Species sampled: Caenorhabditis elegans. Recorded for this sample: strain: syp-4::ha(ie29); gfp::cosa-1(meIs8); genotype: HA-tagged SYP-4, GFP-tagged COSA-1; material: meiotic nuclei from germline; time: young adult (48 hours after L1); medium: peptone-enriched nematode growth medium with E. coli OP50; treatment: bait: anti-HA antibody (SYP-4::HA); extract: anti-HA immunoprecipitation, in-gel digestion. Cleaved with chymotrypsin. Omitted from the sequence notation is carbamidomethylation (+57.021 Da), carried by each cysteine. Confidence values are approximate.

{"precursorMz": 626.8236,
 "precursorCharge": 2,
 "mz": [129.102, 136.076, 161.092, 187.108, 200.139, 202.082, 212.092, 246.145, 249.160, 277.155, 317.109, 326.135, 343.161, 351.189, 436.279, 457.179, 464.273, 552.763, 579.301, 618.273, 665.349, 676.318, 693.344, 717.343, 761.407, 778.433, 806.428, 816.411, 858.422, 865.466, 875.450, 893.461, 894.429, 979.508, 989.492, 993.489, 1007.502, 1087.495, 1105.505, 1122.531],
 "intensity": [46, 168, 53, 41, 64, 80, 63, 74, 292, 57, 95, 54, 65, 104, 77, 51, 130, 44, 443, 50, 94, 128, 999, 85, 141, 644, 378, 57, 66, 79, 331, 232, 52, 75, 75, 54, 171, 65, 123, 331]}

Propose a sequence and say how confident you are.
RGHLDNISNNL [99%]

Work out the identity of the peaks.
202.082 int SN, 246.145 y2, 343.161 y3-17, 351.189 b3, 436.279 a4, 464.273 b4, 552.763 b10-17^2+, 579.301 b5, 665.349 a6, 676.318 b6-17, 693.344 b6, 778.433 a7, 806.428 b7, 865.466 a8, 875.450 b8-18, 893.461 b8, 979.508 a9, 989.492 b9-18, 1007.502 b9

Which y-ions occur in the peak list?
y2.

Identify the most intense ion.
m/z 693.344 is labelled b6, which refers to the first 6 residues (RGHLDN), charge 1+.

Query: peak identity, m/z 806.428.
m/z 806.428 is labelled b7, which refers to the first 7 residues (RGHLDNI), charge 1+.

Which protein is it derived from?
Probable aconitate hydratase, mitochondrial (aco-2, P34455), residues 601 to 611.